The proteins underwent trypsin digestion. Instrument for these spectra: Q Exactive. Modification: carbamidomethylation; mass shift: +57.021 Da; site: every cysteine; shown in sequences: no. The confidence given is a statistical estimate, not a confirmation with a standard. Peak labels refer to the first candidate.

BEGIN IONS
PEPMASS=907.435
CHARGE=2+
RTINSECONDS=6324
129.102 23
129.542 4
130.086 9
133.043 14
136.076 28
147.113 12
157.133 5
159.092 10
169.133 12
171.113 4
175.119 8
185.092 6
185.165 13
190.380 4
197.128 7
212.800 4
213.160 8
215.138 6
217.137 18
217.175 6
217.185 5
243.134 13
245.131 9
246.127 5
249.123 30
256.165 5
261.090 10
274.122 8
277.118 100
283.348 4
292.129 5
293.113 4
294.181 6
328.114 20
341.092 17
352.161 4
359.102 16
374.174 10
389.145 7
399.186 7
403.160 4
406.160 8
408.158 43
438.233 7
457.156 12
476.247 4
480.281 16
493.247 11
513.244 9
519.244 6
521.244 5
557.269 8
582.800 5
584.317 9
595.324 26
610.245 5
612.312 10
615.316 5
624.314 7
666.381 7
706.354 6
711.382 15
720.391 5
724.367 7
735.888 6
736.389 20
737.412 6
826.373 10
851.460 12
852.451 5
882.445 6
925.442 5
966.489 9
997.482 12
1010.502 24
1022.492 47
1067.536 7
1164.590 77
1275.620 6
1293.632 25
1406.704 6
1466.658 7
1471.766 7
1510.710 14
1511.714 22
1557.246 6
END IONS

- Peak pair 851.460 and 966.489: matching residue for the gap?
  They sit 115.029 apart, and that matches aspartate (D) (residue mass 115.027).

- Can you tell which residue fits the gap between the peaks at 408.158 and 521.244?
  Between the peaks lies a gap of 113.086, matching leucine or isoleucine (L/I), for which the residue mass is 113.084.

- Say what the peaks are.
  y1: 147.113
y4: 480.281
y6: 666.381
y7: 737.412
y8: 851.460
y9: 966.489
y10: 1067.536
y11: 1164.590
y11²⁺: 582.800
y12: 1293.632
y13: 1406.704
b2: 277.118
b3: 408.158
b4: 521.244
y1-H2O: 129.102
y1-NH3: 130.086
y7-NH3: 720.391
y12-H2O: 1275.620
a2: 249.123
a4: 493.247
int. EMI: 374.174

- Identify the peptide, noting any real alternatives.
  FEMIEPTDNASVSFVK - high, 99%

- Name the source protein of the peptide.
  Carotenoid-cleaving dioxygenase, mitochondrial (A0A8C4GE29), residues 173 to 188; it is shared, with other genes numbering 6.

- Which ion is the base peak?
  The peak at m/z 277.118 is the ion b2, which here means the first 2 residues (FE), charge 1+.